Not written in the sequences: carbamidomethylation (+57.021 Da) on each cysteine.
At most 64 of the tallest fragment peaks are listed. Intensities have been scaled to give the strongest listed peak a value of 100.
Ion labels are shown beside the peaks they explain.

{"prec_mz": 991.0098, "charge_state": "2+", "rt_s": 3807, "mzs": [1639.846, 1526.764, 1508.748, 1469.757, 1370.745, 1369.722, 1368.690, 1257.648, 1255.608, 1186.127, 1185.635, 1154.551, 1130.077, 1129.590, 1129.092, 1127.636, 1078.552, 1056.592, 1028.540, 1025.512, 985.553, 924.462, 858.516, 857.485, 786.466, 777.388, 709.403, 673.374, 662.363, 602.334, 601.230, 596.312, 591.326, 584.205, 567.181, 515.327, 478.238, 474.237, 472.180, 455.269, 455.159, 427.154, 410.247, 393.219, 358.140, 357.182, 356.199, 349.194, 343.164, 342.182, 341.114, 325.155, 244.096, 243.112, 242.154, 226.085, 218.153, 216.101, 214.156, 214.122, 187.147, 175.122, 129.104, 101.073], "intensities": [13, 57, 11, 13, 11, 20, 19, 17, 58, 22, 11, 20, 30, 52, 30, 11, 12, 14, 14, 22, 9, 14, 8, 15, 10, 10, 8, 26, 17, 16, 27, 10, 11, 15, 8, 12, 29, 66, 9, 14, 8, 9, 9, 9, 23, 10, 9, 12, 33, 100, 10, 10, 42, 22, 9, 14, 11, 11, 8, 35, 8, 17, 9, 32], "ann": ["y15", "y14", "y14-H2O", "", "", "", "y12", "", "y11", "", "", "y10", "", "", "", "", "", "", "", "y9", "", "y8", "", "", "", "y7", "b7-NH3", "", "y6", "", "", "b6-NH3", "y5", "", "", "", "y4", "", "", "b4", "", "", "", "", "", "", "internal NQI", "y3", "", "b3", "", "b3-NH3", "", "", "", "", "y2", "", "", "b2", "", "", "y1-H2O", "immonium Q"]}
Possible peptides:
1) VNQIGTLTETFDAIEMAK, probability 0.90
Modified residues: none
Calculated monoisotopic mass: 1979.9874 Da
Precursor mass error: +8.9 ppm
Matched intensity: 42%
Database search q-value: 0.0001
Neutral mass: 1980.005 Da
Residues the ladder does not order: V1-N2, G5-T6, A17-K18

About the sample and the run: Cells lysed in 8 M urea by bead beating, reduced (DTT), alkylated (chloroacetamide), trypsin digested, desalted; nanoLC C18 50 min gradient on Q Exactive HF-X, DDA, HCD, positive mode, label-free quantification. Sample details: material: bacterial cells; medium: meat simulation medium; time: exponential growth phase. Enzyme: trypsin. MS/MS on Q Exactive HF-X, fragmentation by HCD.